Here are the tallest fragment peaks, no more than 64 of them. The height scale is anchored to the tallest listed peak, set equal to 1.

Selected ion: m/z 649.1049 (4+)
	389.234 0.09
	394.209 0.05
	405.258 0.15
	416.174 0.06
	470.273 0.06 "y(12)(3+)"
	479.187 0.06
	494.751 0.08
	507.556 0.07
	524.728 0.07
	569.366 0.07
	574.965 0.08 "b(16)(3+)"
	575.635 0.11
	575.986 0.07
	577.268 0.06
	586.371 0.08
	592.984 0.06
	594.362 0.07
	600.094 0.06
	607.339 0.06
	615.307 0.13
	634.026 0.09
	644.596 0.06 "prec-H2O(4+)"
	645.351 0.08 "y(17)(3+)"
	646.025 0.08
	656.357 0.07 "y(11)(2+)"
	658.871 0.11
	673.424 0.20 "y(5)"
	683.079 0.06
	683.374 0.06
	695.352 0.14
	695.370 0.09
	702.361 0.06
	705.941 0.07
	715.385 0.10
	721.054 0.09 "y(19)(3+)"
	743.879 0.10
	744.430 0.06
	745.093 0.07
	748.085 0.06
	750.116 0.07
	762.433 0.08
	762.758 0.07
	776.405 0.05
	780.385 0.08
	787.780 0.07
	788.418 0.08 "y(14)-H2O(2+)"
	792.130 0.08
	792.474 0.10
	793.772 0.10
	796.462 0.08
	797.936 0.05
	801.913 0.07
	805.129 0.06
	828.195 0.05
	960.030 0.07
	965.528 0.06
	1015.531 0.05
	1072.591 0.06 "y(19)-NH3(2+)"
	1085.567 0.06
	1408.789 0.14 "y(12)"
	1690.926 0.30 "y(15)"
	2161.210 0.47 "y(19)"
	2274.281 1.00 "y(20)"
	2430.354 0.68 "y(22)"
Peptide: YGVINLDKPANPSSHEVVAWIKR
Estimated probability: 90%
Alternative assignments: none close
Modified residues: none
Formula: C118H185N33O33
Explained intensity: 47%
Cleavages seen: 9 of 22
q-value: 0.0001
Measured neutral mass: 2592.390 Da

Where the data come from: Taxon: Arabidopsis thaliana. Experimental condition: material: seedlings; time: 10 days; extract: anti-GFP immunoprecipitation. Digested with trypsin. The measurements used timsTOF Pro as the mass spectrometer and CID for fragmentation.